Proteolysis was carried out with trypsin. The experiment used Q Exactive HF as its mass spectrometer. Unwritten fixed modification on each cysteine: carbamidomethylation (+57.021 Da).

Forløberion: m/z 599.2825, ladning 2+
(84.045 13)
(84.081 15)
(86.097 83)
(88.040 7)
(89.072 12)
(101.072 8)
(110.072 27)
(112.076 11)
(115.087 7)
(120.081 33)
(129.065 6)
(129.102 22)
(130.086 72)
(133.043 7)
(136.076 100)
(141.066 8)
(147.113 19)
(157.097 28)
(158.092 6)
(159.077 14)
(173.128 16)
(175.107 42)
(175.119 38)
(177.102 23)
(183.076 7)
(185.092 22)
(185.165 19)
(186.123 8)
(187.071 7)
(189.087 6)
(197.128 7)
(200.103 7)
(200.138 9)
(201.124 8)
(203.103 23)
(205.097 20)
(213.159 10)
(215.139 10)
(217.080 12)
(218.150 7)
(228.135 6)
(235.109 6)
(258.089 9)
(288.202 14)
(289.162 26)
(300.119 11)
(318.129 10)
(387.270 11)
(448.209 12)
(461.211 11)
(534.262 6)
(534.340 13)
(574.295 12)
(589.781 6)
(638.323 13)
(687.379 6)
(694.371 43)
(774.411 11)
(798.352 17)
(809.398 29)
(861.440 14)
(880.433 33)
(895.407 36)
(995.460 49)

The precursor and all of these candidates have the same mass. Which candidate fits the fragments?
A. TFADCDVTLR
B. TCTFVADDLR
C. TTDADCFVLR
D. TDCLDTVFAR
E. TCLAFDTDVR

Choice C, TTDADCFVLR. In terms of matched b and y ions, the counts are 2 for A, 2 for B, 10 for C, 2 for D and 1 for E.

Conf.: 0.99
Labelled peaks: 86.10 = immonium L/I; 995.46 = y8; 694.37 = y5; 175.11 = a2; 175.12 = y1; 880.43 = y7; 120.08 = immonium F; 809.40 = y6; 203.10 = b2; 185.09 = b2-H2O; 288.20 = y2; 534.34 = y4; 387.27 = y3; 300.12 = b3-H2O; 318.13 = b3; 133.04 = immonium C(cam); 88.04 = immonium D; 158.09 = y1-NH3